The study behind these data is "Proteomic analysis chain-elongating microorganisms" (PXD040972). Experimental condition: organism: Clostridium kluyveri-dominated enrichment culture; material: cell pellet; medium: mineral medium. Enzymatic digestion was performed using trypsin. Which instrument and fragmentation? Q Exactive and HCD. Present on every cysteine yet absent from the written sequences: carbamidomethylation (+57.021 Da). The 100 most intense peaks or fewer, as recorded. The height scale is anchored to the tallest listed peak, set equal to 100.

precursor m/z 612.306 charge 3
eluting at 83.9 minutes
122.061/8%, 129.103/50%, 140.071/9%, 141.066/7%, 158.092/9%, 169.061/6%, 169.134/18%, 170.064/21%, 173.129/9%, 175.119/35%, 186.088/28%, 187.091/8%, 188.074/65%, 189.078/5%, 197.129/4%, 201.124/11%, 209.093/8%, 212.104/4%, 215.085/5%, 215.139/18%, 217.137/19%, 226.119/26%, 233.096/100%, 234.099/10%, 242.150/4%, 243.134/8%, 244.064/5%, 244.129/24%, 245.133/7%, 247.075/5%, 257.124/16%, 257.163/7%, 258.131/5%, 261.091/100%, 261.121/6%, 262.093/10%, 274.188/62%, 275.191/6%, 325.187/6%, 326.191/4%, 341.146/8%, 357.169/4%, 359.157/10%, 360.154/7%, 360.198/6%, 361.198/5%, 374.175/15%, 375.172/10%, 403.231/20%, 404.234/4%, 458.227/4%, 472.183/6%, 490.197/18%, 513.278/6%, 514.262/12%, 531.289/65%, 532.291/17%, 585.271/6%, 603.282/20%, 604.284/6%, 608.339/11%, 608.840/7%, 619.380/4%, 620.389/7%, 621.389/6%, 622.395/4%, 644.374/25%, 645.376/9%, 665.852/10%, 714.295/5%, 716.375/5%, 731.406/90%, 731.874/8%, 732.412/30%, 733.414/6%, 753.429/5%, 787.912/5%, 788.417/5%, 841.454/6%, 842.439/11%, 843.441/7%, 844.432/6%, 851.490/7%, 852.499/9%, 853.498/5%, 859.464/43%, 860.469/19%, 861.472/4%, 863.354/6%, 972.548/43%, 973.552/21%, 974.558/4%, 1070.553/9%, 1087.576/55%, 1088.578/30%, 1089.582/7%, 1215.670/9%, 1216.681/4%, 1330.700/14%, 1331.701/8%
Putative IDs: {"MEIMDKDLQSIQEVR": 0.99}
Modified residues: none
Chemical formula: C76H131N21O27S2
Theoretical neutral mass: 1833.8965 Da
Intensity explained: 71%
Bonds covered: 13 of 14
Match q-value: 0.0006
Neutral mass: 1833.896 Da
Residues the ladder does not order: M1-E2
Fragment assignments: b2 (261.09) | a2 (233.10) | y6 (731.41) | y4 (531.29) | y2 (274.19) | y9 (1087.58) | y8 (972.55) | y7 (859.46) | y1 (175.12) | y6 iso1 (732.41) | y9 iso1 (1088.58) | y5 (644.37) | int DK (244.13) | y8 iso1 (973.55) | y3 (403.23) | int IM-CO (217.14) | y7 iso1 (860.47) | int MDKD (490.20) | int EI-CO (215.14) | y4 iso1 (532.29) | b3 (374.18) | y11 (1330.70) | y4-NH3 (514.26) | y10 2+ (608.34) | y7-NH3 (842.44) | int SI (201.12) | int MDK (375.17) | b2 iso1 (262.09) | a2 iso1 (234.10) | int DKD (359.16) | y11 2+ (665.85) | y5 iso1 (645.38) | int SI-CO (173.13) | y10 (1215.67) | y1-NH3 (158.09) | y9-NH3 (1070.55) | int EI (243.13) | y11 iso1 (1331.70) | y9 iso2 (1089.58) | int IM (245.13) | y2-NH3 (257.16) | y7-NH3 iso1 (843.44) | y10 2+ iso1 (608.84) | y4-H2O (513.28) | y2 iso1 (275.19) | y6 iso2 (733.41) | y7-H2O (841.45) | int MD (247.08) | y13 2+ iso1 (788.42) | y13 2+ (787.91) | int SIQE (458.23) | y8 iso2 (974.56) | int LQ (242.15) | y10 iso1 (1216.68) | y3 iso1 (404.23) | y7 iso2 (861.47)